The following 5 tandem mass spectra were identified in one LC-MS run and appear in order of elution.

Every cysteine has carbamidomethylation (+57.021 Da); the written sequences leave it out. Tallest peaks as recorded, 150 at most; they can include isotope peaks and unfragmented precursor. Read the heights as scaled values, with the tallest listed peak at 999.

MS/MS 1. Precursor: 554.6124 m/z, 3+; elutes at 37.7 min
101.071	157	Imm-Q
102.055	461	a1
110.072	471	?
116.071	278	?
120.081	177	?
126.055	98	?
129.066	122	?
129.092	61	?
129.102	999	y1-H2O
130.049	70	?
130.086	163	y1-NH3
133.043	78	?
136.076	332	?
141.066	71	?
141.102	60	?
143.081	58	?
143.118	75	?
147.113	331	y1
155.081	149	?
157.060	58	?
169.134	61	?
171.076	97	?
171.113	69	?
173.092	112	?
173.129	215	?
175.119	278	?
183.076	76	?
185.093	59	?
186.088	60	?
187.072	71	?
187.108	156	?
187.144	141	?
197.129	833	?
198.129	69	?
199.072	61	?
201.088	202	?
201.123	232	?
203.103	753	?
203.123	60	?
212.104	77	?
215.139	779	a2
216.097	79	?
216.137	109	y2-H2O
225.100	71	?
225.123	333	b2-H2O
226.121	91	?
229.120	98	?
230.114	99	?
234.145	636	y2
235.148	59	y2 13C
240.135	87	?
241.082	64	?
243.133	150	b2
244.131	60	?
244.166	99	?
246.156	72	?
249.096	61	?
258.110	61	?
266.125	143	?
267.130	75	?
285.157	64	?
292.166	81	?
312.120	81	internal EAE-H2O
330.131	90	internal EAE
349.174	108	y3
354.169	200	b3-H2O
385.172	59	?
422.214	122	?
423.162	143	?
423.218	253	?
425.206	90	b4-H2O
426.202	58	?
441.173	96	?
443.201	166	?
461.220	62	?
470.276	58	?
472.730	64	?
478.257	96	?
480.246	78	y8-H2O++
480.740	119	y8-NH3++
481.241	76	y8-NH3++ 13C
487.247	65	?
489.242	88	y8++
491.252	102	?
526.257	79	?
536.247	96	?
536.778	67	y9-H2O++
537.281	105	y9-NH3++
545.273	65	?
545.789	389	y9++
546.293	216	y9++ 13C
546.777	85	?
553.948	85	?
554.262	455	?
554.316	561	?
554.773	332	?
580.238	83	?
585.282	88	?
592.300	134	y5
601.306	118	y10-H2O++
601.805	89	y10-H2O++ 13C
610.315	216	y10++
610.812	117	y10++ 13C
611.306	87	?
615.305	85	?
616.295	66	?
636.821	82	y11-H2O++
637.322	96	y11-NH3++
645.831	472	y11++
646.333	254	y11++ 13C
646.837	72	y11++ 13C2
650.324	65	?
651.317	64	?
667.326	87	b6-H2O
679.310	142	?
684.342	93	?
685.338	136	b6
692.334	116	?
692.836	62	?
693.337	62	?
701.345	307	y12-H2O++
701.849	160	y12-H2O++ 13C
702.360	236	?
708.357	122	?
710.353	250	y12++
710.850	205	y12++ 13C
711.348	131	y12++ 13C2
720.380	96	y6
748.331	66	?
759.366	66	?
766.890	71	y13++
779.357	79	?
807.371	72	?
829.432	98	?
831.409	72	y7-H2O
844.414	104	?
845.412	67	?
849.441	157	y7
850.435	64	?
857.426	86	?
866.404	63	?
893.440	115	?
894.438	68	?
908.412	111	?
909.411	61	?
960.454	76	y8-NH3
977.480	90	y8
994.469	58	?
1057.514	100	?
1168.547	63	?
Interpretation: ELEAELQEKKDDSK
Confidence in the match: 99%
Modifications: none
Source protein: FERM domain-containing protein (DPMN_055454, A0A9D4CQT9)

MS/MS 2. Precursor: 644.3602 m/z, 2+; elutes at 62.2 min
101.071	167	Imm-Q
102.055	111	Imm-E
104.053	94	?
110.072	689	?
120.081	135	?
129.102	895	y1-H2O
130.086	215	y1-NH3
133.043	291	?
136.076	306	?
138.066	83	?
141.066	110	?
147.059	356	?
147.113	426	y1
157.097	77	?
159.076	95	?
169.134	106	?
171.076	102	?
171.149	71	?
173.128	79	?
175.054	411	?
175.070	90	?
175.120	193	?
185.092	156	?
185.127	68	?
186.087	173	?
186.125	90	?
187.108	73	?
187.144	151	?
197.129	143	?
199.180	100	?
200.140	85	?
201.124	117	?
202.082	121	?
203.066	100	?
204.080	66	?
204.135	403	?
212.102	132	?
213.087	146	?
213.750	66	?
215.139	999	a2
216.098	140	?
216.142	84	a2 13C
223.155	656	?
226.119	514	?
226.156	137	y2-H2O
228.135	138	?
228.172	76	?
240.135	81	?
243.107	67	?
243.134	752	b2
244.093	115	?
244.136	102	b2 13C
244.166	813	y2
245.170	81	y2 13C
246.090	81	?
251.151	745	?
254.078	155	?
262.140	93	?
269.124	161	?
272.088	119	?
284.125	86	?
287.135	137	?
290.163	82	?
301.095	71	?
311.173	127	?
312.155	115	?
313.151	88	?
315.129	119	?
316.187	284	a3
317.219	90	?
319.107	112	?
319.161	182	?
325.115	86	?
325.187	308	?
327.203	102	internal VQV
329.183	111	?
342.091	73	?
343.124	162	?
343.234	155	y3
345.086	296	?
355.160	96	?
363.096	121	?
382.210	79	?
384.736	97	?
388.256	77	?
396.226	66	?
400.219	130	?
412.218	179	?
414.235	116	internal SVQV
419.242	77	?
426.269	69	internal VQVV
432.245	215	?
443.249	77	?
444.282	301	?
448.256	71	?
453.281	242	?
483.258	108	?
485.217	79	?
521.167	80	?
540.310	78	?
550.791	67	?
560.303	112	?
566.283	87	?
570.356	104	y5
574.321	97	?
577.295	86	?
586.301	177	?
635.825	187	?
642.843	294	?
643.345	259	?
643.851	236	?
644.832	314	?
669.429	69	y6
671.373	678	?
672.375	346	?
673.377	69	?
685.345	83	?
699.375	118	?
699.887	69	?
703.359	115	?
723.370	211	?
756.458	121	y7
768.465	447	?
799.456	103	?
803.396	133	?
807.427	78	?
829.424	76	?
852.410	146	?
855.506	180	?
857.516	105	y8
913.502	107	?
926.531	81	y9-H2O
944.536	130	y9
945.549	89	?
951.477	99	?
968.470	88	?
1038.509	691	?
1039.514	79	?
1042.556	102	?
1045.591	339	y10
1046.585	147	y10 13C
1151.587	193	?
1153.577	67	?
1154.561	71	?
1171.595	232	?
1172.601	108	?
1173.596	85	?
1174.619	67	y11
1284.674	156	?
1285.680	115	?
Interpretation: IETSTSVQVVPK
Confidence in the match: 99%
Modifications: none
Source protein: Papilin (DPMN_086694, A0A9D4KST2)
Looks chimeric with: HLSVEYGALGDK, charge 2, m/z 644.83; its peaks: b2 251.151, y2 262.140, y3 319.161, y4 432.245, y6 560.303, y7 723.370, y8 852.410, y9 951.477, y10 1038.509

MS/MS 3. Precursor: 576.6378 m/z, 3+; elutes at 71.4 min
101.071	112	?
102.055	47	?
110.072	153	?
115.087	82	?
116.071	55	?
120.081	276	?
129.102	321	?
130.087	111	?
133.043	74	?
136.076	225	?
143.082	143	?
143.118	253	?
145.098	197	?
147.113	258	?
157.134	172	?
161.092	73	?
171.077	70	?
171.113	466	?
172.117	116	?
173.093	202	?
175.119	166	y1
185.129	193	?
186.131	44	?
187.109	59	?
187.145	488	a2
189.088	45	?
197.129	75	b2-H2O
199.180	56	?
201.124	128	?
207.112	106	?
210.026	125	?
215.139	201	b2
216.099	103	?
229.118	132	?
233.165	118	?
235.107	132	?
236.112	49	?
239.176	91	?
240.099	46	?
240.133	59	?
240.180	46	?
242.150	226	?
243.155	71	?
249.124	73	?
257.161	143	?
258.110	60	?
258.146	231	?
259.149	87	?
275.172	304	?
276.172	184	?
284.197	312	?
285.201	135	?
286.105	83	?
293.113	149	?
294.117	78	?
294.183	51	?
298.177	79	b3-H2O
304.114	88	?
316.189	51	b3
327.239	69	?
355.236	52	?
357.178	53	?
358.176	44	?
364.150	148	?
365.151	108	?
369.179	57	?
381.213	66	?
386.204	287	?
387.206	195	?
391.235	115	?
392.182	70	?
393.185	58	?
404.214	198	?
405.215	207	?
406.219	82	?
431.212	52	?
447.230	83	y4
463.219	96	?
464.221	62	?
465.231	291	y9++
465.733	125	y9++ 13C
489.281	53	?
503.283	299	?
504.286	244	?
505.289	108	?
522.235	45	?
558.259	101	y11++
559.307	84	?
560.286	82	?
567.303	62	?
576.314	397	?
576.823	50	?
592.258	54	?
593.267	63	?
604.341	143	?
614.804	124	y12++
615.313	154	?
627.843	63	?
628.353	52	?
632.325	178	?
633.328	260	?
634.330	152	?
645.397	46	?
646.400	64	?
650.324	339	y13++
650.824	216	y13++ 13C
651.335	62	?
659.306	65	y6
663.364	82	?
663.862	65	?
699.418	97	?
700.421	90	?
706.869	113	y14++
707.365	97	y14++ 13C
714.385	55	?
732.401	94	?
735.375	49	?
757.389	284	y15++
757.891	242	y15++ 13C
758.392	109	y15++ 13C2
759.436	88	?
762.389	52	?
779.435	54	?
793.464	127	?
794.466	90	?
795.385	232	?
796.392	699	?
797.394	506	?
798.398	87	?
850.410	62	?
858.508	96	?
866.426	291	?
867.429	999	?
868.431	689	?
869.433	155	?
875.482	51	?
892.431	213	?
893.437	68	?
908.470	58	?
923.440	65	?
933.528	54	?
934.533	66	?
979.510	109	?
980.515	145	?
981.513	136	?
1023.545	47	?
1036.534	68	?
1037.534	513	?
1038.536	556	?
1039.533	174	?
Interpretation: TLTIALADGGRPDNTGR
Confidence in the match: 90%
Modifications: none
Source protein: Alanine--tRNA ligase (DPMN_169393, A0A9D4DV47)
Looks chimeric with: TAAEDALVAYK, charge 2, m/z 576.30; its peaks: y1 147.113, b2 173.093, y3 381.213, y7 779.435, y8 908.470, y9 979.510

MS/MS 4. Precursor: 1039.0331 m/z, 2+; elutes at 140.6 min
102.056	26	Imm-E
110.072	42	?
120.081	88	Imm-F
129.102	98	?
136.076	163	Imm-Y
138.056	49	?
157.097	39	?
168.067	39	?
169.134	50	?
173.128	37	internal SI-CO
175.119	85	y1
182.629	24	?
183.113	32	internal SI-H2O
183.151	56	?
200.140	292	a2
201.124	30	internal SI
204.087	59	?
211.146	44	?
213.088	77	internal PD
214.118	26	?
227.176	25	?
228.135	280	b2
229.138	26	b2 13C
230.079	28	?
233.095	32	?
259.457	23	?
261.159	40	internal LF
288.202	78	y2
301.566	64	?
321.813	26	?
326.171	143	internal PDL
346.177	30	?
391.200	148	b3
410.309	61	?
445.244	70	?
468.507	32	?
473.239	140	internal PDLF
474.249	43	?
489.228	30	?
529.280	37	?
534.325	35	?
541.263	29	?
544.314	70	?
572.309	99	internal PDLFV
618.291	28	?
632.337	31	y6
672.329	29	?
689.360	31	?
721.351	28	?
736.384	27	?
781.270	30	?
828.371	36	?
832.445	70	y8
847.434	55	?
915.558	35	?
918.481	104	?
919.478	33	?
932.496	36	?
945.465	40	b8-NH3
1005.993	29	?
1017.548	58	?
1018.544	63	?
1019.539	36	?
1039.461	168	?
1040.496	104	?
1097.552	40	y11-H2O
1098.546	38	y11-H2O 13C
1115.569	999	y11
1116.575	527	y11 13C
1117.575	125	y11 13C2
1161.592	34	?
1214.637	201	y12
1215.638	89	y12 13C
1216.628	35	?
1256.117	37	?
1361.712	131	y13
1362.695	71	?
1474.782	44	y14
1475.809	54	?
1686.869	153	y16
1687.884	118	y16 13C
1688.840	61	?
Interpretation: NIYPDLFVPGESIASGEIR
Confidence in the match: 99%
Modifications: none

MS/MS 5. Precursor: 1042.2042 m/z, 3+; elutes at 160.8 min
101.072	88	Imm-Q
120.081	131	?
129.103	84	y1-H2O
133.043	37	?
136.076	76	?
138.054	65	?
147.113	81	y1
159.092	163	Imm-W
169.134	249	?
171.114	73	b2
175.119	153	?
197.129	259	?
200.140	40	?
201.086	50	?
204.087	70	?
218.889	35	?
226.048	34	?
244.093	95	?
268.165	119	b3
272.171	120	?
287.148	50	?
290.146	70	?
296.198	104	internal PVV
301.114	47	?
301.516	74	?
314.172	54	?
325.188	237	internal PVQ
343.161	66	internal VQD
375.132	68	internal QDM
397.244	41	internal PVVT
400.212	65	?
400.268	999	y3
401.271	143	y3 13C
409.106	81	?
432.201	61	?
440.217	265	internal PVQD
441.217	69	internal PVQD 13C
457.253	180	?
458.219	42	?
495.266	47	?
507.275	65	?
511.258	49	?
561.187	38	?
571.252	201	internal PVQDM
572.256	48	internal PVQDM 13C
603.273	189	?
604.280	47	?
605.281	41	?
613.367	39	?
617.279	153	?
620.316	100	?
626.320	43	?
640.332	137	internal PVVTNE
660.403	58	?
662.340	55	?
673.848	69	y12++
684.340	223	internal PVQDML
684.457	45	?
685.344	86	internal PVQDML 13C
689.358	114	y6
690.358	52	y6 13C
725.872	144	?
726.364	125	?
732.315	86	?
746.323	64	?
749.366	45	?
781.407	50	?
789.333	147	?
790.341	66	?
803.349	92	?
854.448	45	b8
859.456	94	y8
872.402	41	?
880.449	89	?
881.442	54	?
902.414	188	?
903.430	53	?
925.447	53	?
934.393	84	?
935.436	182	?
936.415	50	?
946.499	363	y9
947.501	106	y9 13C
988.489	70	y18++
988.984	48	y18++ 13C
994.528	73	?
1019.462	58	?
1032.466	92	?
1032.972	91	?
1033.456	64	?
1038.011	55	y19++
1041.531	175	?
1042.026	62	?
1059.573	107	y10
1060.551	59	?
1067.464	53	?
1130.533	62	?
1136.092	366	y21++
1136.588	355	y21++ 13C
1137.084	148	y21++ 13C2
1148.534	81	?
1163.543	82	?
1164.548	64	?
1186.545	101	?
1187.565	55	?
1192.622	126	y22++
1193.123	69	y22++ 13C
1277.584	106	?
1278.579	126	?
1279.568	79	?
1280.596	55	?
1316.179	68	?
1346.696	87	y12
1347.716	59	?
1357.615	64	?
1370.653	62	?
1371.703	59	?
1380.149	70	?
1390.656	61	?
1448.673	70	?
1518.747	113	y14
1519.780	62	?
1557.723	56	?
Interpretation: VAPVQDMLPVVTNEIGDTWISGISSDPRK
Confidence in the match: 99%
Modifications: none
Source protein: Uncharacterized protein (DPMN_014660, A0A9D4NA31)

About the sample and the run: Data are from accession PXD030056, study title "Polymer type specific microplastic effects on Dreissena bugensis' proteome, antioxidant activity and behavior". Derived from Dreissena rostriformis bugensis. Experimental condition: material: digestive gland. Digestion of the proteins employed trypsin. The peptides were measured on Q Exactive HF-X.